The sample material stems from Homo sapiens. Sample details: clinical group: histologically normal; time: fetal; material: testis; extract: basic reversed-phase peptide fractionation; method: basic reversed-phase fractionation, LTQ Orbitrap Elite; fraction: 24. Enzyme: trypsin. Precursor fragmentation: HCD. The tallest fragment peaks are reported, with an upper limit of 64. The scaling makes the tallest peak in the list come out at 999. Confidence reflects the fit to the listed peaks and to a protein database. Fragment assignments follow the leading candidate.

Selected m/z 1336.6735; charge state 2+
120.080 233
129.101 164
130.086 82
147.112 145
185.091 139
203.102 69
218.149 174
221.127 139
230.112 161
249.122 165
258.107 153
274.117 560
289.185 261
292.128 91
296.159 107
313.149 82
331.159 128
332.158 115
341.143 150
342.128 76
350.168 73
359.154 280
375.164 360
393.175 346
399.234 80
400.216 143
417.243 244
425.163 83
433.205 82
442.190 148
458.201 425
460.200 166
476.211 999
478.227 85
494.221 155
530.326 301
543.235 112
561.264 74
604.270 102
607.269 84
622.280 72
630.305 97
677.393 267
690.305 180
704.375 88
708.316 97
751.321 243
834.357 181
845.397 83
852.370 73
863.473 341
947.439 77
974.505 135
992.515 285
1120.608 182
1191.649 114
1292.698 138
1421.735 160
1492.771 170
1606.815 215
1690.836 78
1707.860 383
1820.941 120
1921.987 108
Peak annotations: 147.112 (y1) | 218.149 (y2) | 289.185 (y3) | 417.243 (y4) | 530.326 (y5) | 677.393 (y6) | 863.473 (y7) | 992.515 (y8) | 1120.608 (y9) | 1191.649 (y10) | 1292.698 (y11) | 1421.735 (y12) | 1492.771 (y13) | 1606.815 (y14) | 1707.860 (y15) | 1820.941 (y16) | 1921.987 (y17) | 292.128 (b2) | 393.175 (b3) | 494.221 (b4) | 622.280 (b5) | 751.321 (b6) | 852.370 (b7) | 129.101 (y1-H2O) | 130.086 (y1-NH3) | 399.234 (y4-H2O) | 400.216 (y4-NH3) | 974.505 (y8-H2O) | 1690.836 (y15-NH3) | 274.117 (b2-H2O) | 375.164 (b3-H2O) | 476.211 (b4-H2O) | 604.270 (b5-H2O) | 834.357 (b7-H2O) | 947.439 (b8-H2O) | 185.091 (int. TT-H2O) | 203.102 (int. TT) | 221.127 (int. FT-CO) | 230.112 (int. TQ) | 249.122 (int. FT) | 258.107 (int. QE) | 313.149 (int. TTQ-H2O) | 331.159 (int. TTQ) | 332.158 (int. FTT-H2O) | 341.143 (int. TQE-H2O) | 350.168 (int. FTT) | 359.154 (int. TQE) | 460.200 (int. TTQE) | 478.227 (int. FTTQ) | 120.080 (immonium F)
Top hit: (+43.01)-TFTTQETITNAETAKEWFLQAAK, 0.90
Formula: C119H182N30O40; Monoisotopic mass: 2671.3130 Da; Bonds covered: 21 of 22; Protein match: Glucose-6-phosphate isomerase (GPI, P06744); Location: 212-234; Taxon: Homo sapiens; Observed mass: 2671.332 Da; Residues whose order the peaks leave open: T1-F2